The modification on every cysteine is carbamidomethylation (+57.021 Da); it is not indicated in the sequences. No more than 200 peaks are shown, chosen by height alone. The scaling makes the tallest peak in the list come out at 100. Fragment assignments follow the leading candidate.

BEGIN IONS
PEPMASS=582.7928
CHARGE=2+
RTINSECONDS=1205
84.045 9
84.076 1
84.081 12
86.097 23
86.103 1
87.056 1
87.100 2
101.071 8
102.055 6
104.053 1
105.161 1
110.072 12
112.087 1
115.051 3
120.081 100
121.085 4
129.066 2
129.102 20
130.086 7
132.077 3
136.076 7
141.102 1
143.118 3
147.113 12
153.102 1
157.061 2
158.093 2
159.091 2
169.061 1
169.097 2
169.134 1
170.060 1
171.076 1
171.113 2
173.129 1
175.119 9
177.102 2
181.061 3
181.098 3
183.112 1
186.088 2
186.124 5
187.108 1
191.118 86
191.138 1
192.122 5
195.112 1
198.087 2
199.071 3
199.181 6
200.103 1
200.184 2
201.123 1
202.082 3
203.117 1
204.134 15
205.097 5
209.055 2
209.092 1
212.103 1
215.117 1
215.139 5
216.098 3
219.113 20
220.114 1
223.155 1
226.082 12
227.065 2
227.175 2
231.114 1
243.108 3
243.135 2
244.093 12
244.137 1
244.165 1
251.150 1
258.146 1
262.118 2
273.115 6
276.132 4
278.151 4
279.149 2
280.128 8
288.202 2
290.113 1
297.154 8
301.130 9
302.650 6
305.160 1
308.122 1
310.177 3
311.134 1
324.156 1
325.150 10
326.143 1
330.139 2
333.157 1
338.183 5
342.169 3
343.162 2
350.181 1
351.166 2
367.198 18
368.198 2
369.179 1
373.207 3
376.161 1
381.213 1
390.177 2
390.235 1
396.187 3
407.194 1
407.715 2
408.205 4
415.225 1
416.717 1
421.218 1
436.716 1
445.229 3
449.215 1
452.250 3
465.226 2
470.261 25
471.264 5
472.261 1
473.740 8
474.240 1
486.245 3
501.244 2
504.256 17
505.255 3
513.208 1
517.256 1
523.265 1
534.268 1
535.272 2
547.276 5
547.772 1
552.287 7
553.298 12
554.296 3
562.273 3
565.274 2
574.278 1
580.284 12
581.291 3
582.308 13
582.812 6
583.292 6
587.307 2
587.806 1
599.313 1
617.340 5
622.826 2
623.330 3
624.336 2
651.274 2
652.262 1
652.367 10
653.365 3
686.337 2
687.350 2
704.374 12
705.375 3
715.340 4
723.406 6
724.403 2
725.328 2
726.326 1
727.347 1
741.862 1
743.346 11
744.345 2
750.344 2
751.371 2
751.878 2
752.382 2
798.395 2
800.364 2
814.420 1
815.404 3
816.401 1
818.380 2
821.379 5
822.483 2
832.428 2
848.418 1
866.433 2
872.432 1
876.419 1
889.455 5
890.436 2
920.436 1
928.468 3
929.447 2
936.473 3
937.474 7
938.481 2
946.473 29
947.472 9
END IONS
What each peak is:
y_1: 147.113
y_2: 204.134
y_3: 367.198
y_4: 504.256
y_5: 617.340
y_6: 704.374
y_7: 832.428
y_7(2+): 416.717
y_8: 889.455
y_8(2+): 445.229
y_9: 946.473
y_9(2+): 473.740
y_10(2+): 547.276
b_2: 219.113
b_3: 276.132
b_4: 333.157
b_8: 798.395
y_1-H2O: 129.102
y_1-NH3: 130.086
y_2-H2O: 186.124
y_2-NH3: 187.108
y_4-H2O: 486.245
y_6-NH3: 687.350
y_7-H2O: 814.420
y_7-NH3: 815.404
y_7-H2O(2+): 407.715
y_7-NH3(2+): 408.205
y_8-NH3: 872.432
y_8-NH3(2+): 436.716
y_9-H2O: 928.468
y_9-NH3: 929.447
y_9-NH3(2+): 465.226
a_2: 191.118
a_4: 305.160
p-NH3(2+): 574.278
int. GG-CO: 87.056
int. GG: 115.051
int. GQ-CO: 158.093
int. SL-CO: 173.129
int. FG-CO: 177.102
int. SL-H2O: 183.112
int. GQ: 186.088
int. QS-H2O: 198.087
int. SL: 201.123
int. FG: 205.097
int. QS: 216.098
int. LH-CO: 223.155
int. GGQ: 243.108
int. LH: 251.150
int. FGG: 262.118
int. HY: 301.130
int. GGQS: 330.139
int. SLH: 338.183
int. FGGQ: 390.177
int. SLHY: 501.244
Imm-Q-NH3: 84.045
Imm-K-NH3: 84.081
Imm-L/I: 86.097
Imm-Q: 101.071
Imm-H: 110.072
Imm-F: 120.081
Imm-Y: 136.076
Imm-L/I 13C: 87.100
Imm-F 13C: 121.085
a_2 13C: 192.122
b_2 13C: 220.114
y_3 13C: 368.198
y_9(2+) 13C: 474.240
y_4 13C: 505.255
y_6 13C: 705.375
y_7-NH3 13C: 816.401
y_9 13C: 947.472
Best candidate: AFGGQSLHYGK
Assignment confidence: 0.99
Modifications: none
Formula: C53H77N15O15
Calculated mass: 1163.5724 Da
Precursor error: -1.1 ppm
Intensity explained: 58%
Backbone bonds with an ion: 10 of 10
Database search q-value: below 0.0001
Residues the ladder does not order: none

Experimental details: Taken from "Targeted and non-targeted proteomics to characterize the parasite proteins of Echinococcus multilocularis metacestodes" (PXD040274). Sample organism: Echinococcus multilocularis. Sample details: material: metacestode vesicle tissue; method: nanoLC C18, Q Exactive, data-dependent label-free. The protease used was trypsin. The data were collected using HCD fragmentation.